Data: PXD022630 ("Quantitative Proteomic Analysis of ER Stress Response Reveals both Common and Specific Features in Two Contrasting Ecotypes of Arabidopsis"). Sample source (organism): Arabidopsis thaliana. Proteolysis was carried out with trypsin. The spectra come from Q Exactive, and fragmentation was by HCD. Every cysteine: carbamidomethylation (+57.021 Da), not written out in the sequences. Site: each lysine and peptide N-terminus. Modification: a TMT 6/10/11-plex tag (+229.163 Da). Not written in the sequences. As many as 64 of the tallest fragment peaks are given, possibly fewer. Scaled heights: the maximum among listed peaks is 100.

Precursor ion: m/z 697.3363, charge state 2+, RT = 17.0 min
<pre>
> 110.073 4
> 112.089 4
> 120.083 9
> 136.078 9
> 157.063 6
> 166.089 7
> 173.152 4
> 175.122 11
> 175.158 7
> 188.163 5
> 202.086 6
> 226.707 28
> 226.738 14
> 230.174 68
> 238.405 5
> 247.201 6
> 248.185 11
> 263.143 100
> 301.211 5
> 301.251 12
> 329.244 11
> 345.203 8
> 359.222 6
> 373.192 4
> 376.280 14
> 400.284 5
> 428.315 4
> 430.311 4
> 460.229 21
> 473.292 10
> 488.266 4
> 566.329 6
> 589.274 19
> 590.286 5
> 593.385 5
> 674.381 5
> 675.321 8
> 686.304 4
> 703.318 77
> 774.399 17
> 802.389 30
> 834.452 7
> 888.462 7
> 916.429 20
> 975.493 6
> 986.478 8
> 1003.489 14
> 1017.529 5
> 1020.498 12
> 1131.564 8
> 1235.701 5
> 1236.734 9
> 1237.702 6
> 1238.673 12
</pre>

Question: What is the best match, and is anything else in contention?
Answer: DDENVNSQPF
Match probability: 99%
Close rivals: none close

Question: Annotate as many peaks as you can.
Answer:
imm(F)	120.083
y(1)	166.089
internal NS	202.086
cleaved tag	230.174
y(2)	263.143
b(1)	345.203
y(3)-H2O	373.192
b(2)	460.229
b(3)	589.274
b(3) 13C	590.286
a(4)	675.321
b(4)-NH3	686.304
b(4)	703.318
a(5)	774.399
b(5)	802.389
b(6)	916.429